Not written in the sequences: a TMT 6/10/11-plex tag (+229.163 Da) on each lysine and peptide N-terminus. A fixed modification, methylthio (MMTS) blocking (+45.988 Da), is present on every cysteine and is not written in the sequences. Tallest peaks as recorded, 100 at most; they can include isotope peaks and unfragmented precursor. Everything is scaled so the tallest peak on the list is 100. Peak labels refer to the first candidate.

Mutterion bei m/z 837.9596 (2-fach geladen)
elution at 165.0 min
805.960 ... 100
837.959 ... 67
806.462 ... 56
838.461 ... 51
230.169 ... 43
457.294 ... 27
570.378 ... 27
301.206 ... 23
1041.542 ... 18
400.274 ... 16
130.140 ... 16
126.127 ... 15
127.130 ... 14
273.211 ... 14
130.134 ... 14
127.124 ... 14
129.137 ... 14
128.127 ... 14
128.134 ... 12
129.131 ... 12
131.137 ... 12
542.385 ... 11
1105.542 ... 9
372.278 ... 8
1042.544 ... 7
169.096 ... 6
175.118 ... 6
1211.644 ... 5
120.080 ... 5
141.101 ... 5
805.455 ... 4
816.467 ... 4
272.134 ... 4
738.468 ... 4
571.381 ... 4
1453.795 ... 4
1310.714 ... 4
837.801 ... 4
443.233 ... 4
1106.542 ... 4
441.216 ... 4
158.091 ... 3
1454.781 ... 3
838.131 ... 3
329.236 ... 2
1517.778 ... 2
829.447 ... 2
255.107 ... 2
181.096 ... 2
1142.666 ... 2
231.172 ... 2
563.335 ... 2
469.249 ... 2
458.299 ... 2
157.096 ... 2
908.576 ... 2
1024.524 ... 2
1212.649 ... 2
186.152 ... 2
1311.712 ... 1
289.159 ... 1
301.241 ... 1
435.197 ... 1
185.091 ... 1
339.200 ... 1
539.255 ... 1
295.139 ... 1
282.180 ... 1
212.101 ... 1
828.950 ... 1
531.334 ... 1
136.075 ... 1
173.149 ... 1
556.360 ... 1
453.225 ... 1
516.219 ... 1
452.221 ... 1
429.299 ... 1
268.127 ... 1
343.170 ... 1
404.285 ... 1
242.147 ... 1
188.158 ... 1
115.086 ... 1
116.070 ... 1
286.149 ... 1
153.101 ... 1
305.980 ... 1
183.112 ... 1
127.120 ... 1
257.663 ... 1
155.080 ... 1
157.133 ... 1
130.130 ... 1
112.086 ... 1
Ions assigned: immonium R-NH3 = 112.086, immonium F = 120.080, tag reporter = 126.127, tag reporter = 127.120, tag reporter = 127.124, tag reporter = 127.130, tag reporter = 128.127, tag reporter = 128.134, tag reporter = 129.131, tag reporter = 129.137, tag reporter = 130.130, tag reporter = 130.134, tag reporter = 130.140, tag reporter = 131.137, y_1-NH3 = 158.091, y_1 = 175.118, cleaved tag = 230.169, cleaved tag iso1 = 231.172, internal ALG = 242.147, y_2-NH3 = 272.134, a_1 = 273.211, internal IPA = 282.180, y_2 = 289.159, b_1 = 301.206, internal GIPA = 339.200, a_2 = 372.278, b_2 = 400.274, a_3 = 429.299, b_3 = 457.294, b_3 iso1 = 458.299, y_4-CH4SO = 469.249, y_4-NH3 = 516.219, a_4 = 542.385, b_4 = 570.378, b_4 iso1 = 571.381, b_6 = 738.468, precursor-CH4SO^2+ = 805.960, precursor-CH4SO^2+ iso1 = 806.462, precursor-H2O^2+ = 828.950, precursor-NH3^2+ = 829.447, precursor^2+ = 837.959, precursor^2+ iso1 = 838.461, b_8 = 908.576, y_10-CH4SO = 1041.542, y_10-CH4SO iso1 = 1042.544, y_10 = 1105.542, y_10 iso1 = 1106.542, b_10 = 1142.666, y_12-CH4SO = 1211.644, y_12-CH4SO iso1 = 1212.649, y_13-CH4SO = 1310.714, y_13-CH4SO iso1 = 1311.712
Call: AVGIPALGFSPM[Oxidation]NR
Match probability: 0.99
Close rivals: n/a
PTMs: oxidation on M12 | Formula: C72[13C]4H124N19[15N]O20S | Error: -4.7 ppm | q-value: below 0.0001 | Precursor neutral mass: 1673.905 Da | Order not fixed by the main ion series: P5-A6, L7-G8, F9-S10, P11-M12

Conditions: Species in the dataset: Mus musculus and Rattus norvegicus. Proteins were proteolysed with trypsin. Tandem mass spectra were obtained on Q Exactive HF.